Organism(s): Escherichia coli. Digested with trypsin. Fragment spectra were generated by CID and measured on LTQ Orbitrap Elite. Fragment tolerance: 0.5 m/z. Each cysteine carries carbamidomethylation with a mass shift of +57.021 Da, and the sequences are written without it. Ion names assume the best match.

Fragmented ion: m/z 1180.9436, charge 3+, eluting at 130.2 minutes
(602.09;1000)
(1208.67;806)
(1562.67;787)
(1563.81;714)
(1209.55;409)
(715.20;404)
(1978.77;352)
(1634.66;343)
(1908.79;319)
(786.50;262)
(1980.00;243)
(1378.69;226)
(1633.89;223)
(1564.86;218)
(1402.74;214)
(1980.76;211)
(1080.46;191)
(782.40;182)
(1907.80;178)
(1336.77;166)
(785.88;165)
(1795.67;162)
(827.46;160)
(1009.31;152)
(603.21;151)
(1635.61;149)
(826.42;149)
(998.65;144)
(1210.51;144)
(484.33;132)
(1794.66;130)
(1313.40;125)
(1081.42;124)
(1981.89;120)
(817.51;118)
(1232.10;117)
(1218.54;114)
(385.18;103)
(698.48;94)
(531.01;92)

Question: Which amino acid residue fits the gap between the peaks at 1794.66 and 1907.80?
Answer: A difference of 113.14 is observed; it matches leucine or isoleucine (L/I), residue mass 113.08.

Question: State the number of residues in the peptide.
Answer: It has 32 residues.

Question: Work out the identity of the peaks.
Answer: y3 = 385.18, y4 = 484.33, y6 = 698.48, y7 = 826.42, y9 = 998.65, y11 = 1208.67, y12 = 1336.77, y14 = 1562.67, y14++ = 782.40, y15 = 1633.89, y15++ = 817.51, y24++ = 1378.69, b5 = 531.01, b6 = 602.09, b7 = 715.20, b8 = 786.50, b10 = 1080.46, b13 = 1402.74, b16 = 1794.66, b17 = 1907.80, b18 = 1978.77, b6 iso1 = 603.21, b10 iso1 = 1081.42, y11 iso1 = 1209.55, y14 iso1 = 1563.81, b16 iso1 = 1795.67

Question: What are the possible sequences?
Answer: [-17.0265]-QAYGQALAMYHGQTYQIAPEQPLGDKTIVPIR (prob. 0.99)

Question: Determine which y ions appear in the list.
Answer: y3, y4, y6, y7, y9, y11, y12, y14, y15 and y24.